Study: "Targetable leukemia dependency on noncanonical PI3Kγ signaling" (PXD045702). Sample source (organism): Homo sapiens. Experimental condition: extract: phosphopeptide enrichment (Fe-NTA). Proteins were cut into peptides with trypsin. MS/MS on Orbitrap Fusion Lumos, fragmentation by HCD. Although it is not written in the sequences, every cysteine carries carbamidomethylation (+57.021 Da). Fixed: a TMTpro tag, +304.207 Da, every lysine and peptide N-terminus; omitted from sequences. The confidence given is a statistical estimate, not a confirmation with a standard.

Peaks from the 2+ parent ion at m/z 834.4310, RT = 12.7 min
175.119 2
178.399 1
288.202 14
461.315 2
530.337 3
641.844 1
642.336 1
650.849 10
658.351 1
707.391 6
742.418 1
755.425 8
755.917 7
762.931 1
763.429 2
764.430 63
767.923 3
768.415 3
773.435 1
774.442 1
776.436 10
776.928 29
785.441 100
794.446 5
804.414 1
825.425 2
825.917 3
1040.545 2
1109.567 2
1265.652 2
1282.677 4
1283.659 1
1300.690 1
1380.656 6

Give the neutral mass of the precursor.
Take the m/z, subtract 1.00728, multiply what remains by 2, and you get 1666.847 Da.

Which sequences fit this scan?
RS[Phospho]PERPTGDLR
Assignment confidence: very strong

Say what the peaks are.
175.12 y1, 288.20 y2, 461.32 b1, 530.34 b2-H3PO4, 641.84 b9-H3PO4 2+, 658.35 y6, 785.44 precursor-H3PO4 2+, 825.43 precursor-H2O 2+, 825.92 precursor-NH3 2+, 1040.55 y9, 1109.57 y10-H3PO4, 1282.68 b9-H3PO4, 1380.66 b9